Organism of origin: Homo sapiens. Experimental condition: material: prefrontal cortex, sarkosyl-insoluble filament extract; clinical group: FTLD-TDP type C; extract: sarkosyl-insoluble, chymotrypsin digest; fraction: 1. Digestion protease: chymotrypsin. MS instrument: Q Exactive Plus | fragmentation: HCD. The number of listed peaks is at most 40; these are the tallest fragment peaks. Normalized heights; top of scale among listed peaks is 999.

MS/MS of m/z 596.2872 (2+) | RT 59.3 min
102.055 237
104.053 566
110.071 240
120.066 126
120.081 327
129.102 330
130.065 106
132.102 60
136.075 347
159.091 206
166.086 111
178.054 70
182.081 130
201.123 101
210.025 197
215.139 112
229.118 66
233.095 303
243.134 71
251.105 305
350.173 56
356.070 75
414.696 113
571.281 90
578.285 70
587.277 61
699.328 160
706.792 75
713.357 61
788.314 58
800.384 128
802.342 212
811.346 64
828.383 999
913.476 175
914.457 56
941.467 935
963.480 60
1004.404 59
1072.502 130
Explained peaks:
102.055,y1-H2O
104.053,Imm-M
120.066,y1
201.123,a2
215.139,internal EL-CO
229.118,b2
233.095,y2-H2O
243.134,internal EL
251.105,y2
350.173,b6^2
414.696,b7^2
571.281,b5
587.277,p-H2O^2
800.384,a7
811.346,b7-NH3
828.383,b7
913.476,a8
941.467,b8
1072.502,b9
Candidate peptides:
  DLRADQELMT (99%)
Modifications: none; Elemental formula: C48H82N14O19S; Calculated mass: 1190.5601 Da; Precursor neutral mass: 1190.560 Da; Residues whose order the peaks leave open: D1-L2, R3-D5